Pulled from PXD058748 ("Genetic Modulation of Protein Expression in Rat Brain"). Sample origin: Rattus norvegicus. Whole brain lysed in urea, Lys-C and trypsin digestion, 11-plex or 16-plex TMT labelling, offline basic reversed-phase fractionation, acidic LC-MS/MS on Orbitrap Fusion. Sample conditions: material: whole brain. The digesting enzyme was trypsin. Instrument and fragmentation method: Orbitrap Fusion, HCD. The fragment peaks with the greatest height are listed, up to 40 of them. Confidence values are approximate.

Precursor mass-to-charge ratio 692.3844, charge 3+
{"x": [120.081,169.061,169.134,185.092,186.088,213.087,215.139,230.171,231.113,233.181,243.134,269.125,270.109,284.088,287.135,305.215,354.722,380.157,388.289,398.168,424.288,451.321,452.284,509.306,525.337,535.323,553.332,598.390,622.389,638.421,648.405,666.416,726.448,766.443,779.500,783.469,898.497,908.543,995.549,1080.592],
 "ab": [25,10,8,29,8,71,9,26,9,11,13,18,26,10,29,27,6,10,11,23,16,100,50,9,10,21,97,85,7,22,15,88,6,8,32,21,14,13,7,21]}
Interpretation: [+304.2071]-FTILEGDPDGQFK[+304.2071]
Reliability: 0.99
Theoretical neutral mass: 2074.1232 Da; Mass error: +3.9 ppm; Intensity explained: 84%; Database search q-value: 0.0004; Protein match: Cadherin-15 (Cdh15, Q75NI5); Position in protein: 297-309; Taxon: Rattus norvegicus; Neutral mass: 2074.131 Da; Order taken from the database: G6-D7
Labelled peaks: immonium F (120.081), int DP-CO (185.092), int GQ (186.088), int DP (213.087), int TI (215.139), int LE (243.134), int GDP (270.109), whole tag (305.215), int PDGQ (398.168), a1 (424.288), y1 (451.321), b1 (452.284), a2 (525.337), b2-H2O (535.323), b2 (553.332), y2 (598.390), a3 (638.421), b3-H2O (648.405), b3 (666.416), y3 (726.448), y4-NH3 (766.443), b4 (779.500), y4 (783.469), y5 (898.497), b5 (908.543), y6 (995.549), b7 (1080.592)